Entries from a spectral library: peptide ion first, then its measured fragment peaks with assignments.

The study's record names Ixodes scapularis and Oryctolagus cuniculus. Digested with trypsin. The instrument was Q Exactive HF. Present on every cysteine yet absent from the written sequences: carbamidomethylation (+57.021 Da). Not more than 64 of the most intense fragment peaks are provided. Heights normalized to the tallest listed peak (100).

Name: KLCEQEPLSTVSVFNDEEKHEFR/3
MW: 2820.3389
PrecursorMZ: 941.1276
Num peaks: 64
240.099 17 internal EQ-H2O
257.097 14
258.111 15 internal EQ
274.124 39 internal LC
290.082 20 internal CE
312.158 10
322.190 43 y2+
369.142 10
403.168 16 internal LCE
418.142 20 internal CEQ
443.214 9 b7++
450.287 12
451.232 18 y3+
545.253 8 y8++
547.186 19 internal CEQE
588.293 46 y4+
659.423 11
660.256 15
675.814 10 y10++
676.312 13 y10++ iso1
716.390 40 y5+
768.863 9 y12++
771.350 9
788.367 40 b6+
832.914 9
844.493 11
845.434 15 y6+
932.970 10
935.460 18 prec-NH3+++
942.778 12
974.479 23 y7+
976.484 19
998.507 23 b8+
1008.997 9 y17-NH3++
1017.510 41 y17++
1072.550 10
1073.042 17
1081.557 100
1085.536 11 b9+
1089.504 20 y8+
1102.572 17
1137.069 17
1146.076 18
1168.568 13 b10-H2O+
1186.568 19
1201.593 18
1203.115 8
1203.545 32 y9+
1204.543 34 y9+ iso1
1210.600 13
1265.631 14
1274.635 22
1285.654 9 b11+
1290.605 12 y21++
1331.651 9
1332.634 9
1333.606 12
1350.617 54 y10+
1354.673 13 b12-H2O+
1449.689 14 y11+
1471.763 10 b13+
1478.711 22
1536.721 33 y12+
1664.820 17
Certainty: almost certain

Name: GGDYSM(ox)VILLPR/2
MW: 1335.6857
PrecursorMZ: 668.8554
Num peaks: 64
104.072 11
110.072 16
115.051 5 b2+
120.082 31
122.082 67
129.103 21
132.103 12
136.077 100 imm. Y
147.114 6
158.093 5 y1-NH3+
159.093 7
167.057 9
171.114 7
175.120 25 y1+
185.093 11
185.166 5
187.109 5
203.141 5
213.089 11
225.045 8
230.079 15 b3+
233.095 7
233.130 5
239.097 7
251.104 6
255.146 12 y2-NH3+
272.174 68 y2+
285.011 6
308.090 6
320.162 6
323.140 5
341.021 6
355.072 9
356.073 9
359.031 49
361.028 25
365.147 9
368.163 33
376.153 5
383.140 6
385.258 31 y3+
391.201 6
401.152 8
411.204 6
429.097 6
430.092 9
439.243 9
471.306 9
498.344 35 y4+
510.276 5
566.312 7
587.263 5
611.428 37 y5+
637.345 8
645.361 7
710.500 21 y6+
758.448 9
793.534 7 y7-CH4SO+
797.385 11
844.446 5
880.566 12 y8-CH4SO+
944.564 7 y8+
960.440 8
1075.461 9
Certainty: almost certain

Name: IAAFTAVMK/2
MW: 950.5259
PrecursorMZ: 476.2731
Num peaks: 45
69.071 5
70.066 3
72.082 5 imm. V
74.061 1 imm. T
84.082 4 imm. K-NH3
86.097 100 imm. L/I
104.054 2 imm. M
104.072 3
115.087 1
116.072 1
120.082 16 imm. F
122.082 29
125.072 2
129.103 4 y1-H2O+
130.087 2 y1-NH3+
136.076 3
147.114 3 y1+
157.135 41 a2+
159.114 2
175.120 1
185.130 31 b2+
187.109 1
191.119 5 internal AF-CO
211.145 1
214.120 1
219.115 1 internal AF
256.167 4 b3+
263.140 3
278.155 3 y2+
281.103 1
295.204 4
302.152 2 internal AFT-H2O
317.080 1
319.079 1
320.163 1 internal AFT
355.235 1
373.191 2
375.205 1 y7-H2O++
377.224 2 y3+
391.200 2 internal AAFT
448.261 1 y4+
549.311 3 y5+
696.380 2 y6+
767.414 5 y7+
838.457 1 y8+
Certainty: almost certain

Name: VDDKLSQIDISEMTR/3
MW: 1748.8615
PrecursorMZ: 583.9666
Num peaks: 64
122.082 61
127.088 8
129.103 45
130.087 16
136.077 37
147.114 21
159.093 10
169.098 9
173.130 12
175.120 26 y1+
183.115 10
183.150 8
186.125 8
187.109 10 a2+
197.130 8
201.125 100
204.136 21
211.145 7
212.105 17
215.104 7 b2+
229.120 30
234.146 11
268.167 8
276.172 8 y2+
311.172 13
348.158 7
397.211 7
407.210 16 y3+
470.263 15 internal QIDI
494.265 47
536.254 21 y4+
613.390 7
615.387 13
623.285 81 y5+
645.330 11
680.344 19
706.379 14
709.360 9
736.371 40 y6+
752.446 8
755.467 13
785.495 7
786.399 17 b7+
789.348 7
800.419 10
806.444 8
807.455 8
809.390 15
851.398 32 y7+
854.537 12
862.461 8
884.565 12
889.462 9
909.490 7
915.463 9
932.502 7
933.498 14
938.432 19
960.490 9
961.495 22
1014.525 11 b9+
1017.513 7
1018.515 23
1036.520 10
Certainty: almost certain